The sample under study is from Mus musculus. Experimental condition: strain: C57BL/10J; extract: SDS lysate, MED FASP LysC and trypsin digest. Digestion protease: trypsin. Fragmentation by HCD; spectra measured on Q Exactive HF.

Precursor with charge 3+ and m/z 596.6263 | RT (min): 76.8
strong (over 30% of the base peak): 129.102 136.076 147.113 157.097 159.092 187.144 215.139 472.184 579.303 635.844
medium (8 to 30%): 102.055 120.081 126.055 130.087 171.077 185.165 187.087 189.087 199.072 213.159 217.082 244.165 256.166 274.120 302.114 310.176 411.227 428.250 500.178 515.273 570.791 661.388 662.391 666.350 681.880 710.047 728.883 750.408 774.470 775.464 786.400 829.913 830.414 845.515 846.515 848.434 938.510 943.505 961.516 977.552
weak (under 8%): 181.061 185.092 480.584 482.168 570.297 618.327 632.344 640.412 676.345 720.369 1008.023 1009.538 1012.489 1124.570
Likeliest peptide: ESDWLQYRDLATYK, probability 0.99
Modifications: none
Share of listed intensity explained: 53%
Backbone bonds with an ion: 9 of 13
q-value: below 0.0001
Precursor neutral mass: 1786.857 Da
Residues whose order the peaks leave open: Y7-A11
Marked peaks:
  147.113 y1
  310.176 y2
  411.227 y3
  515.273 y8++
  579.303 y9++
  635.844 y10++
  728.883 y11++
  786.400 y12++
  829.913 y13++
  217.082 b2
  129.102 y1-H2O
  130.087 y1-NH3
  570.297 y9-H2O++
  570.791 y9-NH3++
  720.369 y11-NH3++
  199.072 b2-H2O
  500.178 b4-H2O
  102.055 a1
  189.087 a2
  274.120 internal DW-CO
  302.114 internal DW
  136.076 imm Y
  159.092 imm W
  830.414 y13++ 13C